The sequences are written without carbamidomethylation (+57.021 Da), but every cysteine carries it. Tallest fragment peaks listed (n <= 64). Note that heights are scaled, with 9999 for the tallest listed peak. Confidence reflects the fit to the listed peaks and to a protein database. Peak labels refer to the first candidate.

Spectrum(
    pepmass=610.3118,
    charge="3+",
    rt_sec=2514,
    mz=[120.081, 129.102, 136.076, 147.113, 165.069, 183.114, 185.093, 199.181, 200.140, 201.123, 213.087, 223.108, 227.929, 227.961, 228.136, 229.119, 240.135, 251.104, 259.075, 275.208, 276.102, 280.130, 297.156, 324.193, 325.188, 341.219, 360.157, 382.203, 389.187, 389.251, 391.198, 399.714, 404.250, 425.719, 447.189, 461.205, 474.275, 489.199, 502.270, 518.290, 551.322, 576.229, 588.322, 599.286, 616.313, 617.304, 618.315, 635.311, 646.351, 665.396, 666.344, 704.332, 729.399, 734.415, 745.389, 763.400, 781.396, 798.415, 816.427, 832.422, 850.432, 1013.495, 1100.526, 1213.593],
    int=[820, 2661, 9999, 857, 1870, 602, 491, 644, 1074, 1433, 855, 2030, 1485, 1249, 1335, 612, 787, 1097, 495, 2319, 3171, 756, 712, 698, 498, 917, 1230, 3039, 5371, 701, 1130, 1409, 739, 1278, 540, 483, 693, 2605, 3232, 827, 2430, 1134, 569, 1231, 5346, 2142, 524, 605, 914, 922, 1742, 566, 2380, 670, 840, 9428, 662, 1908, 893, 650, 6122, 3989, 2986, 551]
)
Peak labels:
120.081  imm F
129.102  y1-H2O
136.076  imm Y
147.113  y1
183.114  internal LS-H2O
185.093  internal SP
200.140  internal IN-CO
201.123  internal LS
213.087  internal PD
223.108  internal SY-CO
228.136  internal IN
251.104  internal SY
259.075  b2-NH3
275.208  y2
276.102  b2
325.188  b3-CH4SO
341.219  internal LIN
360.157  internal PDF
382.203  y6++
389.187  b3
404.250  y3
425.719  y7++
447.189  internal SPDF
474.275  a4
489.199  internal PDFE
502.270  b4
551.322  y4
588.322  a5
599.286  b5-NH3
616.313  b5
665.396  b6-CH4SO
666.344  y5
729.399  b6
745.389  y6-H2O
763.400  y6
798.415  b7-H2O
816.427  b7
832.422  y7-H2O
850.432  y7
1013.495  y8
1100.526  y9
Leading candidate: M(+15.99)QLINLSYSPDFEKK
Conf.: 99%
Formula: C82H129N19O26S | Calculated monoisotopic mass: 1827.9077 Da | Matched intensity: 81% | Bond coverage: 13 of 14 | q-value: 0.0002 | Protein match: Glutathione S-transferase (LOC101705794, A0AAX6PK27) | Precursor neutral mass: 1827.914 Da

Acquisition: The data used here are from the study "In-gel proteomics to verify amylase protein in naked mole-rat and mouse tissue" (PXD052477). Organisms in this study: Mus musculus and Heterocephalus glaber. The sample: extract: in-gel tryptic digest. Enzymatic digestion was performed using trypsin. Measured on Orbitrap Exploris 480 (HCD).